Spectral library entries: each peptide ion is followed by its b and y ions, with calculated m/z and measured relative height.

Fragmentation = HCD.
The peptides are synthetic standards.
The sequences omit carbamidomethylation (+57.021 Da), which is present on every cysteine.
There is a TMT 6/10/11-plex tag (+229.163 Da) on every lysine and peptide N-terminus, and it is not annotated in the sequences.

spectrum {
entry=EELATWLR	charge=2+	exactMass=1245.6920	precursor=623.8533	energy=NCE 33
|mass|Intensity|assignment|
|:-:|:-:|:-:|
|175.12|100|y1+|
|773.42|69|b5+|
|672.38|37|b4+|
|959.50|33|b6+|
|488.26|31|b2+|
|359.21|29|b1+|
|759.45|25|y6+|
|601.34|23|b3+|
|888.49|21|y7+|
|1072.59|19|b7+|
|646.37|11|y5+|
|474.28|8|y3+|
|288.20|6|y2+|
|575.33|6|y4+|
}

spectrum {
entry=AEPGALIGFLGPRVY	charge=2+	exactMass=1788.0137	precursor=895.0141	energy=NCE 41
|mass|Intensity|assignment|
|:-:|:-:|:-:|
|430.25|100|b2+|
|301.21|88|b1+|
|1359.78|53|y13+|
|655.36|38|b5+|
|768.45|37|b6+|
|591.32|16|y5+|
|908.50|16|y8+|
|938.55|16|b8+|
|584.32|13|b4+|
|534.30|10|y4+|
|704.41|9|y6+|
|881.53|9|b7+|
|1021.58|9|y9+|
|1085.62|8|b9+|
|1134.67|8|y10+|
|1262.73|6|y12+|
|754.94|5|b13++|
|527.30|4|b3+|
|851.48|4|y7+|
|1488.82|4|y14+|
|1198.70|3|b10+|
|1205.70|3|y11+|
|1255.72|3|b11+|
|182.08|1|y1+|
}

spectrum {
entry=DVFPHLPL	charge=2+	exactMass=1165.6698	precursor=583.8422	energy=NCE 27
|mass|Intensity|assignment|
|:-:|:-:|:-:|
|413.23|100|b5++|
|229.15|62|y2+|
|469.77|59|b6++|
|938.53|19|b6+|
|591.33|9|b3+|
|825.45|9|b5+|
|342.24|6|y3+|
|518.29|2|b7++|
|688.39|2|b4+|
|345.20|1|b1+|
|444.27|1|b2+|
}

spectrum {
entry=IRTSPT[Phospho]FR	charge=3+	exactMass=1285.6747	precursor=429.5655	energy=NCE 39
|mass|Intensity|assignment|
|:-:|:-:|:-:|
|175.12|100|y1+|
|344.22|36|b4++|
|322.19|31|y2+|
|343.25|29|b1+|
|250.18|24|b2++|
|300.71|9|b3++|
|600.40|5|b3+|
|392.75|3|b5++|
}

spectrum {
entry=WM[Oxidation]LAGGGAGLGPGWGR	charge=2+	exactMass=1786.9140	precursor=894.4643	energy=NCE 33
|mass|Intensity|assignment|
|:-:|:-:|:-:|
|416.25|100|b1+|
|1041.52|51|y12+|
|1112.56|39|y13+|
|563.28|34|b2+|
|175.12|28|y1+|
|629.32|28|y6+|
|1225.64|26|y14+|
|572.29|24|y5+|
|747.41|18|b4+|
|232.14|17|y2+|
|676.37|16|b3+|
|984.50|15|y11+|
|799.42|14|y8+|
|1046.53|11|b9+|
|927.48|10|y10+|
|870.46|9|y9+|
|1159.61|9|b10+|
|1216.63|8|b11+|
|418.22|6|y3+|
|918.47|6|b7+|
|989.51|6|b8+|
|1372.68|6|y15+|
|742.40|5|y7+|
|804.43|5|b5+|
|475.24|2|y4+|
}

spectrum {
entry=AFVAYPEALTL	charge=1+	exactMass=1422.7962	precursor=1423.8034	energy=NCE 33
|mass|Intensity|assignment|
|:-:|:-:|:-:|
|618.38|100|b4+|
|781.44|60|b5+|
|547.34|48|b3+|
|448.28|36|b2+|
|301.21|15|b1+|
|1078.58|10|b8+|
|1007.54|9|b7+|
|643.37|5|y6+|
|1191.66|4|b9+|
|1292.71|3|b10+|
|806.43|2|y7+|
}